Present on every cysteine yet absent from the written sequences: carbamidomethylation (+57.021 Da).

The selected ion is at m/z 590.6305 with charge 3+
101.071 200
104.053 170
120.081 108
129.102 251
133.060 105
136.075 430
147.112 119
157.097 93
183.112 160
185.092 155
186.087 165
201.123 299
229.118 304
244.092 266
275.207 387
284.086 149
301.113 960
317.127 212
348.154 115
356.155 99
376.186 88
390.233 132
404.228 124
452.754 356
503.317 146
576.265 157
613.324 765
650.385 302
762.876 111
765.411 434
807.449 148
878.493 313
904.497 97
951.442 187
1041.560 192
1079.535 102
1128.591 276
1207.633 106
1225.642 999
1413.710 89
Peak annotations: {"147.112": "y1", "275.207": "y2", "390.233": "y3", "503.317": "y4", "650.385": "y5", "765.411": "y6", "878.493": "y7", "1041.560": "y8", "1128.591": "y9", "1225.642": "y10", "613.324": "y10++", "1413.710": "y12", "229.118": "b2", "129.102": "y1-H2O", "1207.633": "y10-H2O", "762.876": "y13-NH3++", "201.123": "a2", "157.097": "int(PS-CO)", "185.092": "int(PS)", "186.087": "int(QG)", "244.092": "int(DQ)", "301.113": "int(DQG)", "317.127": "int(QGM)", "348.154": "int(PSY)", "376.186": "int(LDF)", "576.265": "int(PSYLD)", "101.071": "imm. Q", "104.053": "imm. M", "120.081": "imm. F", "136.075": "imm. Y"}
Candidate: IDQGMPSYLDFLDKK, probability 99%
Mods: none; Monoisotopic mass: 1768.8706 Da; Mass error: -0.5 ppm; Backbone bonds with an ion: 12 of 14; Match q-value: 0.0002; From protein: Protein CutA homolog (LOC116297729, A0A6P8I2X6); Location: 118-132; Stretches of unproven order: I1-D2, G4-M5

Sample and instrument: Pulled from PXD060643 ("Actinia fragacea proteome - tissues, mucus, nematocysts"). Derived from Actinia fragacea. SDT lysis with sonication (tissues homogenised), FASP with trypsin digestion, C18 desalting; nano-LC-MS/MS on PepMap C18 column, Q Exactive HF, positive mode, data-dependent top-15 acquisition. The sample: material: nematocysts; extract: SDT buffer protein extract, trypsin digest. The protease used was trypsin. Data were collected on Q Exactive HF.